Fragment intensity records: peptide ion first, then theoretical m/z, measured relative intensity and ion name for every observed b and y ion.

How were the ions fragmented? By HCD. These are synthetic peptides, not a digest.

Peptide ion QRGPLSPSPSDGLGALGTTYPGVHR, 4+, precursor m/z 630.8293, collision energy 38
175.119=43% y1
206.127=2% y3++
283.164=21% y5++
285.167=8% b2
312.178=5% y2
320.182=3% b6++
342.188=6% b3
364.696=5% y6++
368.709=6% b7++
391.212=6% y11+++
411.246=2% y3
412.225=2% b8++
439.241=2% b4
468.268=17% y4
494.254=2% y9++
552.325=21% b5
565.320=100% y5
586.315=2% y11++
639.357=46% b6
675.344=3% b14++
728.384=24% y6
736.410=2% b7
823.442=23% b8
829.432=19% y7
849.434=4% y17++
930.479=12% y8
987.501=36% y9
1100.585=11% y10
1122.554=2% b11
1171.622=6% y11
1228.643=11% y12
1398.749=2% y14
1513.776=3% y15

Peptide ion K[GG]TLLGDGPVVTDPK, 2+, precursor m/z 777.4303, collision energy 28
147.113=33% y1
244.166=100% y2
344.193=21% b2
457.277=42% b3
460.240=13% y4
559.309=9% y5
570.361=37% b4
627.382=15% b5
742.409=20% b6
799.431=7% b7
812.451=41% y8
927.478=13% y9
984.500=92% y10
995.552=10% b9
1094.620=10% b10
1097.584=45% y11
1210.668=44% y12
1310.695=42% b12
1311.715=41% y13

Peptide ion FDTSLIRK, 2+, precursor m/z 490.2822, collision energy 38
147.113=19% y1
263.103=63% b2
265.195=2% y4++
303.214=19% y2
308.711=9% y5++
359.235=7% y6++
364.150=4% b3
416.298=37% y3
416.748=3% y7++
529.382=44% y4
616.414=76% y5
717.462=100% y6
832.489=58% y7

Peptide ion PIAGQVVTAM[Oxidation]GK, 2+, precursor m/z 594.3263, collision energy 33
147.113=5% y1
204.134=16% y2
211.144=100% b2
282.181=43% b3
339.203=11% b4
351.170=22% y3
422.207=19% y4
467.261=17% b5
523.254=43% y5
545.800=1% y11++
566.330=16% b6
622.323=40% y6
665.398=6% b7
721.391=30% y7
766.446=2% b8
837.483=2% b9
849.450=8% y8
906.471=39% y9
977.508=99% y10
1090.593=13% y11

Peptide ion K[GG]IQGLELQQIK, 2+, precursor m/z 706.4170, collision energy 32
147.113=25% y1
260.197=12% y2
356.229=31% b2
388.255=14% y3
484.288=30% b3
516.314=17% y4
541.309=9% b4
629.398=24% y5
654.393=10% b5
758.441=33% y6
783.436=14% b6
871.525=9% y7
896.520=9% b7
928.546=88% y8
1024.579=6% b8
1056.605=100% y9
1152.637=11% b9
1169.689=24% y10

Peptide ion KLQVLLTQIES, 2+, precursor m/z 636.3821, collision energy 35
106.050=20% y1
235.092=17% y2
242.186=7% b2
291.702=4% b5++
348.177=10% y3
348.244=5% b6++
370.245=14% b3
398.768=14% b7++
462.797=4% b8++
469.313=26% b4
519.340=4% b9++
582.397=58% b5
695.481=70% b6
796.529=31% b7
924.588=100% b8
1037.672=17% b9

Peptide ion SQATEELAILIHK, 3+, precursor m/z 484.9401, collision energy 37
147.113=13% y1
216.098=53% b2
255.674=2% y4++
284.172=100% y2
287.135=11% b3
312.216=4% y5++
347.734=2% y6++
388.183=4% b4
397.256=34% y3
404.276=2% y7++
510.340=49% y4
517.225=5% b5
533.319=1% y9++
623.424=35% y5
646.268=8% b6
694.461=43% y6
759.352=2% b7
807.545=13% y7
936.588=9% y8
1065.630=6% y9